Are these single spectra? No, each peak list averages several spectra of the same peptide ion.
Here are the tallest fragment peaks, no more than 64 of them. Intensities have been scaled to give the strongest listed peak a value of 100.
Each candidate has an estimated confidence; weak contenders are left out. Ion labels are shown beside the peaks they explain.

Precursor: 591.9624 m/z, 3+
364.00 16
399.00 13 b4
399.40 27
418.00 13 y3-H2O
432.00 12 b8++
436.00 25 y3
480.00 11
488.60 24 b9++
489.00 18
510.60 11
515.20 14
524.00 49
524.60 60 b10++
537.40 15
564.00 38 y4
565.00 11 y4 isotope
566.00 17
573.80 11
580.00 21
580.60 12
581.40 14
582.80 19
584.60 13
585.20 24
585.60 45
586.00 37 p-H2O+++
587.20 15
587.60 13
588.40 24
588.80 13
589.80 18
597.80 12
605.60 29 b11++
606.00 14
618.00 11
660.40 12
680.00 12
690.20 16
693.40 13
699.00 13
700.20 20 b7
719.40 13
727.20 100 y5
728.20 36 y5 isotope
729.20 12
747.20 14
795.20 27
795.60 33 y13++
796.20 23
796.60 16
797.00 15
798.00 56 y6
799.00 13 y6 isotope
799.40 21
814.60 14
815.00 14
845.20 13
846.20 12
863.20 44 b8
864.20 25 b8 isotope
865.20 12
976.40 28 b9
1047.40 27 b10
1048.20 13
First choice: LALTTAEYLAYQC[Carbamidomethyl]EK
Assignment confidence: 99%
Mods: carbamidomethylation on C13
Theoretical neutral mass: 1772.8655 Da
Matched intensity: 46%
Bond coverage: 8 of 14
Residues the ladder does not order: L1-A2, L3-T4, T5-E7, C13-K15

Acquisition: The sample originates from Danio rerio. Fragmentation used: CID. The fragment scans are low resolution (about ±0.5 m/z).